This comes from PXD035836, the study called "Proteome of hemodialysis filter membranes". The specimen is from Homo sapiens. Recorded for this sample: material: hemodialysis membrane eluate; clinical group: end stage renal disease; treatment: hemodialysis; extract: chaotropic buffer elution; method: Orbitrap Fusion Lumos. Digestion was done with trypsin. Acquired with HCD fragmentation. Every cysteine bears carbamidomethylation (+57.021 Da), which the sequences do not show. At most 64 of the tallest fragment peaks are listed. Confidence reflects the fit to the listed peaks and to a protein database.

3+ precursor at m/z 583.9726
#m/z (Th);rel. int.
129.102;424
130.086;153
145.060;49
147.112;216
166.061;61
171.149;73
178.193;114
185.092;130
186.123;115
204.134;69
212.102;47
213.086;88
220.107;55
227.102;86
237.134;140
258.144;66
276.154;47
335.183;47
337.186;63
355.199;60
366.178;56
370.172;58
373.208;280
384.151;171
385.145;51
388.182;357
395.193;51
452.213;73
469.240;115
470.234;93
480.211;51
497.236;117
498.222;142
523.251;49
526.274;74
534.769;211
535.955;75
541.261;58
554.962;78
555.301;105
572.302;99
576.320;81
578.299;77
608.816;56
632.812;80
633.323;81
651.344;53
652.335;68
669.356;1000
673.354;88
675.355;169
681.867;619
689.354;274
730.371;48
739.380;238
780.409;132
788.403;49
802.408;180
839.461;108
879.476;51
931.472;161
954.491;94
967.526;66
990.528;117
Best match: SGKDPNHFRPAGLPEK
Confidence in the match: firm, 99%
Mods: none; Calculated mass: 1748.8958 Da; Error: +0.1 ppm; Explained intensity: 45%; From protein: Serum amyloid A-1 protein (SAA1, P0DJI8); Protein's organism: Homo sapiens
What each peak is:
681.867  y12^2
129.102  y1-H2O
388.182  b4
373.208  y3
689.354  b13^2
739.380  y13^2
147.112  y1
802.408  b15^2
130.086  y1-NH3
555.301  y15^3 isotope
673.354  y12-NH3^2
576.320  y10^2
632.812  b12^2
554.962  y15^3
578.299  parent-NH3^3
535.955  y14^3
652.335  int. PNHFR
258.144  y2-H2O
355.199  y3-H2O
370.172  b4-H2O
145.060  b2
730.371  y13-H2O^2
276.154  y2
Probable second peptide in the scan: DPNGLPPEAQK [z=2] - b2 213.086, b4 384.151, b5 497.236, y5 572.302, y6 669.356, y8 839.461